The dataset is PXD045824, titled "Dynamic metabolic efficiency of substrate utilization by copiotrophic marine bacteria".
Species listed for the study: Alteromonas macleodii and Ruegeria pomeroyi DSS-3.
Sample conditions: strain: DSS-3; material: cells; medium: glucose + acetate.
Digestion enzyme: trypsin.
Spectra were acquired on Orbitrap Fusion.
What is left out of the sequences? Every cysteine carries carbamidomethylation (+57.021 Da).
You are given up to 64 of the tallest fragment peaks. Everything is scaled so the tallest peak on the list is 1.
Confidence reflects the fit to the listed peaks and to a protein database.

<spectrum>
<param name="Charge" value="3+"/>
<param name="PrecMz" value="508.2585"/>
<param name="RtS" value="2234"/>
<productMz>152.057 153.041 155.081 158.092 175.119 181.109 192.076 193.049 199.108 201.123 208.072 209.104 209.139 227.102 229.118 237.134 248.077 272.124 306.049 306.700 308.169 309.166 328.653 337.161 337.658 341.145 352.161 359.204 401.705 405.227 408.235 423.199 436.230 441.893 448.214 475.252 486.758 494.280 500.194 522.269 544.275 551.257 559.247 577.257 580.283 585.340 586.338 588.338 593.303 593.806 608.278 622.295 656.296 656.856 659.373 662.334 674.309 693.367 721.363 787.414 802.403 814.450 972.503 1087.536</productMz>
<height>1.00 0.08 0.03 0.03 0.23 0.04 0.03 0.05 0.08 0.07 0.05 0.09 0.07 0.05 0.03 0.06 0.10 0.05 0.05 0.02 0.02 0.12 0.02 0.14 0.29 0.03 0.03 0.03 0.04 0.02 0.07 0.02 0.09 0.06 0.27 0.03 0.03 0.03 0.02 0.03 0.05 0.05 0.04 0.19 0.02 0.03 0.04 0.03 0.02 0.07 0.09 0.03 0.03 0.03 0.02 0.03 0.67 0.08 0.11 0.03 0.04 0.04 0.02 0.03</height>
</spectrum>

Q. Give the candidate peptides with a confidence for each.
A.
1. GAAHVDGLKPEGTDR | 0.99

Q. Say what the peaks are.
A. 175.119 is y1; 448.214 is y4; 577.257 is y5; 674.309 is y6; 337.658 is y6++; 802.403 is y7; 401.705 is y7++; 972.503 is y9; 486.758 is y9++; 1087.536 is y10; 544.275 is y10++; 593.806 is y11++; 662.334 is y12++; 441.893 is y12+++; 337.161 is b4; 436.230 is b5; 551.257 is b6; 608.278 is b7; 721.363 is b8; 158.092 is y1-NH3; 559.247 is y5-H2O; 656.296 is y6-H2O; 328.653 is y6-H2O++; 309.166 is a4; 408.235 is a5; 580.283 is a7; 693.367 is a8; 181.109 is internal-AH-CO; 199.108 is internal-PE-CO; 209.104 is internal-AH; 209.139 is internal-HV-CO; 227.102 is internal-PE; 237.134 is internal-HV; 272.124 is internal-VDG; 308.169 is internal-AHV; 352.161 is internal-HVD; 423.199 is internal-AHVD; 500.194 is internal-PEGTD